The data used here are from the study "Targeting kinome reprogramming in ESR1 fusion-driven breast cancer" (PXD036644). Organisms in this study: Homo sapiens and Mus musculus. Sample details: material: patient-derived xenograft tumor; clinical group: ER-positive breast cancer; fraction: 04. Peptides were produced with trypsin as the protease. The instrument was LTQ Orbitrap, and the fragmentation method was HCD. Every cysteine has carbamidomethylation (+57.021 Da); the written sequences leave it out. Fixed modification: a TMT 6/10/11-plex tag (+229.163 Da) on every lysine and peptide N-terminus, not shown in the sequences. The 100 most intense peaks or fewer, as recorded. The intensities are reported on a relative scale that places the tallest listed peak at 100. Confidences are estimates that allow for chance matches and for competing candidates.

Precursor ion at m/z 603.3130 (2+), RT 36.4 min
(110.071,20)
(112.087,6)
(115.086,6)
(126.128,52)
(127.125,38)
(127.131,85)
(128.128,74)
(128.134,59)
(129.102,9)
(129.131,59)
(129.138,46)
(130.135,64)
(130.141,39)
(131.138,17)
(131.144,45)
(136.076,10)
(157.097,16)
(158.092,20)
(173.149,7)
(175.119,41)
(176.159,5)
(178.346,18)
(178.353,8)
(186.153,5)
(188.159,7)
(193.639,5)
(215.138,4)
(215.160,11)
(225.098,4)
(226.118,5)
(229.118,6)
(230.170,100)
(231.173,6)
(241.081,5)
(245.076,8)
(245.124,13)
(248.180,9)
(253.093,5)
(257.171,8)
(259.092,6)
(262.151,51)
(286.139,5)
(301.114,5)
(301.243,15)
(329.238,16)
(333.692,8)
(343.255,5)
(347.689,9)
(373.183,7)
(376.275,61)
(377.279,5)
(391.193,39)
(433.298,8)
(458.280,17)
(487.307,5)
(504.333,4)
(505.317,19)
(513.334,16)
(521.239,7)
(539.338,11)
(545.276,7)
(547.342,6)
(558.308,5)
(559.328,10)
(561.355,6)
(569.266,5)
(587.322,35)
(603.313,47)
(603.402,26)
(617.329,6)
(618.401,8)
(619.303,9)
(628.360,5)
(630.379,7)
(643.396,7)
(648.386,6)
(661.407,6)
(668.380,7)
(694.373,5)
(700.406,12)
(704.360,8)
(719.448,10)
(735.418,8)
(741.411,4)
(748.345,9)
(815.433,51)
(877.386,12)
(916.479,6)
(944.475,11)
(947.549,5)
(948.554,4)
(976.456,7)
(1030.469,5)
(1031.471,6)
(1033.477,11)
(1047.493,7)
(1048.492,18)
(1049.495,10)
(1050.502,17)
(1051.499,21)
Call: VEELDESR (0.99)
Mass error: -2.0 ppm | Intensity explained: 64% | Backbone bonds with an ion: 7 of 7 | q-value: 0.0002
Peak labels: imm. R-NH3 = 112.087, reporter ion = 126.128, reporter ion = 127.125, reporter ion = 127.131, reporter ion = 128.128, reporter ion = 128.134, reporter ion = 129.131, reporter ion = 129.138, reporter ion = 130.135, reporter ion = 130.141, reporter ion = 131.138, reporter ion = 131.144, y1-NH3 = 158.092, y1 = 175.119, whole tag = 230.170, whole tag iso1 = 231.173, y2-NH3 = 245.124, y2 = 262.151, a1 = 301.243, b1 = 329.238, y3-H2O = 373.183, y3 = 391.193, b2 = 458.280, a3 = 559.328, b3 = 587.322, p++ = 603.313, y5 = 619.303, b4 = 700.406, y6 = 748.345, b5 = 815.433, y7 = 877.386, a6 = 916.479, b6 = 944.475